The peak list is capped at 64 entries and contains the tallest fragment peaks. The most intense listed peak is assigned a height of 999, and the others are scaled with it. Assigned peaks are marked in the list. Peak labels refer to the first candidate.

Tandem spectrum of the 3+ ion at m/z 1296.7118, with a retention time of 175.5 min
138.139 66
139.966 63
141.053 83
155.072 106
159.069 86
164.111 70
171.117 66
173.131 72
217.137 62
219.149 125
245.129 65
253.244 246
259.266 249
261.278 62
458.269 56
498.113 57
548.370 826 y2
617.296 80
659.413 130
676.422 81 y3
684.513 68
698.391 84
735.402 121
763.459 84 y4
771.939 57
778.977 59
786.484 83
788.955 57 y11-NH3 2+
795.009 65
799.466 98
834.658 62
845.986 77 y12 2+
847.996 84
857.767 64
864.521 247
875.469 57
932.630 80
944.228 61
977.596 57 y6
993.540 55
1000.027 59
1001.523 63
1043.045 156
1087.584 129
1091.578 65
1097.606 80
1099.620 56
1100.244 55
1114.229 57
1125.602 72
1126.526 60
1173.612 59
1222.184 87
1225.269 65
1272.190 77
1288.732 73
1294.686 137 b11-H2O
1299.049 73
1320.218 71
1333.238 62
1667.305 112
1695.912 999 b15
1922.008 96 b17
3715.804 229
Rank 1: (+304.21)-SAASYALGSISVGNLPEYLPFVLQEITSQPK(+304.21) (confidence 90%)
Mass error: -2.1 ppm | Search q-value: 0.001 | Precursor neutral mass: 3887.114 Da

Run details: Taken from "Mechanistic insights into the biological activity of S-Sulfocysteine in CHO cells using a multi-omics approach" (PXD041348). organism=Cricetulus griseus. The enzyme used for digestion was trypsin. Acquisition instrument: timsTOF Pro.